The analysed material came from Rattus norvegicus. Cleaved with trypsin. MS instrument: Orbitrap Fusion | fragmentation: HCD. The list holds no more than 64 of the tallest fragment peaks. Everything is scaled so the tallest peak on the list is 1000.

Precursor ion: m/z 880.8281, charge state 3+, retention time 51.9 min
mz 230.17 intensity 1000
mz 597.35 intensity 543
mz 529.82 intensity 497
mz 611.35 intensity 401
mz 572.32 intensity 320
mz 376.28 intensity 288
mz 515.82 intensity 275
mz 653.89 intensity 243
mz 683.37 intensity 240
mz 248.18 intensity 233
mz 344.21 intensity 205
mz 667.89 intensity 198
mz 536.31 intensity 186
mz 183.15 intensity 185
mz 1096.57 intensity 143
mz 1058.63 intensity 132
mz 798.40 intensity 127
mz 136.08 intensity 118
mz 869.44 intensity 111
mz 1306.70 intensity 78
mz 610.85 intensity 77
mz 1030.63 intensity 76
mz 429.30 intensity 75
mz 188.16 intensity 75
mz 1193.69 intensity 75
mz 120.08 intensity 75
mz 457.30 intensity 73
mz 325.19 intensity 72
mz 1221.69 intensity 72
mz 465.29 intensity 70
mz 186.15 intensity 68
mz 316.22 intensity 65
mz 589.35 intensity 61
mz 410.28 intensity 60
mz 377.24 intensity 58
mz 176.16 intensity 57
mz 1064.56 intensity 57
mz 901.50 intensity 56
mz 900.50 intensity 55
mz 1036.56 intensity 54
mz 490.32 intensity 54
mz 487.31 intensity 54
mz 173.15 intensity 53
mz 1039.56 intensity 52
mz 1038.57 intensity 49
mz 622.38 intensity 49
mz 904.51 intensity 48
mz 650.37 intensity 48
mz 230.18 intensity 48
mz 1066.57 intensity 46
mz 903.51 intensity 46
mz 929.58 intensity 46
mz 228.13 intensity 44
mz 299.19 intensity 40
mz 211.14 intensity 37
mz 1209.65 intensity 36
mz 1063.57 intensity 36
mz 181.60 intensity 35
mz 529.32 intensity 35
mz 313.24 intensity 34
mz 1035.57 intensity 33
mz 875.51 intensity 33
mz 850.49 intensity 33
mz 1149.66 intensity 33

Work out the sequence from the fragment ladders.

The 3+ precursor ion, m/z 880.8281, has neutral mass 2639.462 Da.

The y series goes from the C-terminus, and its starting value is water plus a proton (19.018):
y1 376.28: +357.26 = K(+229.16)
y2 536.31: +160.03 = C(+57.02)
y3 683.37: +147.06 = F
y4 798.40: +115.03 = D
y5 869.44: +71.04 = A
y? 1096.57: +227.13 = possibly A + R, or L/I + N, or Q + V (order not shown)
y? 1209.65: +113.08 = L/I
y? 1306.70: +97.05 = P
Subtracting the last y ion from MH+: 1333.77 = an unresolved gap

With a proton (1.007) as the starting point, the b ladder from the N-terminus reads:
b1 344.21: +343.20 = N with the terminal +229.16
b2 457.30: +113.09 = L/I
b3 572.32: +115.02 = D
b4 929.58: +357.26 = K(+229.16)
b5 1058.63: +129.05 = E
b6 1221.69: +163.06 = Y

From b 1221.69, y 1306.70 and the neutral mass: 113.09 = L/I

Combined: (tmt)-NLDK(tmt)EYLPL[227.13 Da]ADFC(cam)K(tmt). These steps give only the mass of each gap. Leu and Ile weigh the same, so both are written L.

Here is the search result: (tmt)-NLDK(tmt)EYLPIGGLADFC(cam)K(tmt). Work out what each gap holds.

GGL weighs 227.127, for the gap of 227.13.
Whole peptide: calculated 2639.460 Da, measured 2639.462.

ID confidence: very strong
Peak assignments:
120.08: imm. F
136.08: imm. Y
183.15: int LP-CO
211.14: int LP
228.13: int IGG
230.17: tag ion
316.22: a(1)
325.19: int PIGG
344.21: b(1)
376.28: y(1)
429.30: a(2)
457.30: b(2)
465.29: b(4) 2+
487.31: int K(tmt)E
529.82: b(5) 2+
536.31: y(2)
572.32: b(3)
611.35: b(6) 2+
650.37: int K(tmt)EY
667.89: b(7) 2+
683.37: y(3)
798.40: y(4)
869.44: y(5)
929.58: b(4)
1030.63: a(5)
1058.63: b(5)
1096.57: y(8)
1193.69: a(6)
1209.65: y(9)
1221.69: b(6)
1306.70: y(10)